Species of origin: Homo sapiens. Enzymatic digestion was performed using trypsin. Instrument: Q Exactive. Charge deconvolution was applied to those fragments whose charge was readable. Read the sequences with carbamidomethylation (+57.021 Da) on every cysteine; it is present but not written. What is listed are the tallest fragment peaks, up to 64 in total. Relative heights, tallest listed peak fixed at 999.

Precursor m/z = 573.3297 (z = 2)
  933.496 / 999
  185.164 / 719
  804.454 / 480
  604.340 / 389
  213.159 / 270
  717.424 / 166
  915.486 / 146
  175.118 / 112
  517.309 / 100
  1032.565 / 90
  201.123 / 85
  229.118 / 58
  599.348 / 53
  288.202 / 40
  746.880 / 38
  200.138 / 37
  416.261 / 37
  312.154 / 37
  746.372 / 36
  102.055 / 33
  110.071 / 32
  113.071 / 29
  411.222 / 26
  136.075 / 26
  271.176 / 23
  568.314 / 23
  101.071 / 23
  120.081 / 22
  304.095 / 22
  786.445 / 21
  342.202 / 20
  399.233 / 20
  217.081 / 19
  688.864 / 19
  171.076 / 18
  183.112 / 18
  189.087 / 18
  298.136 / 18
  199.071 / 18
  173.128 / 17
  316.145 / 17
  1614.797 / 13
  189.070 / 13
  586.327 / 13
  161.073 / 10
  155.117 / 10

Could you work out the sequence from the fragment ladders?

From precursor m/z 573.3297 and charge 2+, the neutral mass comes to 1144.645 Da.

y series, read from the C-terminus, beginning at water plus a proton (19.018):
y1 175.118: +156.100 = R
y2 288.202: +113.084 = L/I
y3 416.261: +128.059 = Q
y4 517.309: +101.048 = T
y5 604.340: +87.031 = S
y6 717.424: +113.084 = L/I
y7 804.454: +87.030 = S
y8 933.496: +129.042 = E
y9 1032.565: +99.069 = V
MH+ - last y ion: 113.09 = L/I

b series, N-terminal end first, starting from the mass of a proton (1.007):
b2 213.159: +212.152 = a gap that may be L/I + V (this step gives no order)
b3 342.202: +129.043 = E

Assigned peptide LVESLSTQIR, theoretical mass 1144.645 Da. The mass differences alone cannot distinguish L from I.

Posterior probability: 0.99
Annotated peaks: 101.071 imm. Q, 102.055 imm. E, 171.076 int. ST-H2O, 173.128 int. SL-CO, 175.118 y1, 183.112 int. SL-H2O, 185.164 a2, 189.087 int. ST, 199.071 int. ES-H2O, 201.123 int. SL, 213.159 b2, 217.081 int. ES, 229.118 int. VE, 271.176 y2-NH3, 288.202 y2, 342.202 b3, 399.233 y3-NH3, 411.222 b4-H2O, 416.261 y3, 517.309 y4, 586.327 y5-H2O, 604.340 y5, 717.424 y6, 786.445 y7-H2O, 804.454 y7, 915.486 y8-H2O, 933.496 y8, 1032.565 y9